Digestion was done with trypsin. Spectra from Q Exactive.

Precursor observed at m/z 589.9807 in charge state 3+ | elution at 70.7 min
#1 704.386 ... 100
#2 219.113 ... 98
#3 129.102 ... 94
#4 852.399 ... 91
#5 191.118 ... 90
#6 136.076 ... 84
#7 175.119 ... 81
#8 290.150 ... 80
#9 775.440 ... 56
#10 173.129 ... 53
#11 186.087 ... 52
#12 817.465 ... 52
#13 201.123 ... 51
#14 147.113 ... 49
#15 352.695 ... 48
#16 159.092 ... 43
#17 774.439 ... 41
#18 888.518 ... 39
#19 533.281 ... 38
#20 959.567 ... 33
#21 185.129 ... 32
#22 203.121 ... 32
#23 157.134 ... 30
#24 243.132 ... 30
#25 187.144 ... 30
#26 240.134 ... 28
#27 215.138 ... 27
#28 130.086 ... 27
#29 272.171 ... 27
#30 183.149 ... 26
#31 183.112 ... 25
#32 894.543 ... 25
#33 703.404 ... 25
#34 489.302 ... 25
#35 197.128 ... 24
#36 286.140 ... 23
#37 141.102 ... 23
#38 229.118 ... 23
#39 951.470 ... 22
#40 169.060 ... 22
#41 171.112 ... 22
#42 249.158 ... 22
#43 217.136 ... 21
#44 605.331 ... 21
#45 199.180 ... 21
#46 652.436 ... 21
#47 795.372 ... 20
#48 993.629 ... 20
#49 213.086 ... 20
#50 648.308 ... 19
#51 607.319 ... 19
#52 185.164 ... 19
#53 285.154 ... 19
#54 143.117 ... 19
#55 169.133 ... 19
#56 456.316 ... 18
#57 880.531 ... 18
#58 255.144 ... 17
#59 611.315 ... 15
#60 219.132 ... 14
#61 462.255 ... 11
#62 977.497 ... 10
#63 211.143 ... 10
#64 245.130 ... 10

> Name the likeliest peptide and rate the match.
RHPALELVGFDFNPR
Reliability: 99%
Close rivals: none

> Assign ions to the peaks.
175.119,y1
255.144,y2-17
272.171,y2
352.695,b6^2
462.255,b4
533.281,y4
648.308,y5
704.386,b6
795.372,y6
817.465,b7
852.399,y7
951.470,y8

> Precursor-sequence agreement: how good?
By calculation the m/z is 589.9812, which means an error of -0.8 ppm.